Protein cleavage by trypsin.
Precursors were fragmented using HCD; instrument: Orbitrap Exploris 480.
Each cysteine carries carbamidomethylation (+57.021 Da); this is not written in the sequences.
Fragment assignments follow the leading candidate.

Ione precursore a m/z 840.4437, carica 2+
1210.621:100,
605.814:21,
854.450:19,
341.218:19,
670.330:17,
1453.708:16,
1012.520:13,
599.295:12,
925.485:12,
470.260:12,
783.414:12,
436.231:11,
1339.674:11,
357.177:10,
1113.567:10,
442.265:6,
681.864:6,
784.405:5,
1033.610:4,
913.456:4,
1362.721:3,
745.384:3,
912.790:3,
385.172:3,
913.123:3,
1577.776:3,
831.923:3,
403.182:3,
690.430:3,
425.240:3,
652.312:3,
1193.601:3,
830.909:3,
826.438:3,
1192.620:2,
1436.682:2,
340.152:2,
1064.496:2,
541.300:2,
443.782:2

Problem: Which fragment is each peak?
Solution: 436.231 = y4, 599.295 = y5 +Y, 670.330 = y6 +A, 783.414 = y7 +L, 854.450 = y8 +A, 925.485 = y9 +A, 1012.520 = y10 +S, 1113.567 = y11 +T, 1210.621 = y12 +P, 605.814 = y12++, 1339.674 = y13 +E, 1453.708 = y14 +N, 341.218 = b3 +ILN, 470.260 = b4 +E, 1192.620 = y12-H2O, 1193.601 = y12-NH3, 1436.682 = y14-NH3, 442.265 = a4, 831.923 = parent-NH3++, 357.177 = int LNE, 541.300 = int PTSAAL

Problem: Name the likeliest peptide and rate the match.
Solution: ILNEPTSAALAYGFGR (99%)

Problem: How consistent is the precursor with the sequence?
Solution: Expected m/z 840.4412; deviation +3.0 ppm.

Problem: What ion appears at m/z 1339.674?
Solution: The ion y13 gives the peak at m/z 1339.674; it corresponds to the last 13 residues (EPTSAALAYGFGR), charge 1+.

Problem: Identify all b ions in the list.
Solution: b3 and b4.

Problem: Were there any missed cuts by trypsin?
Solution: No.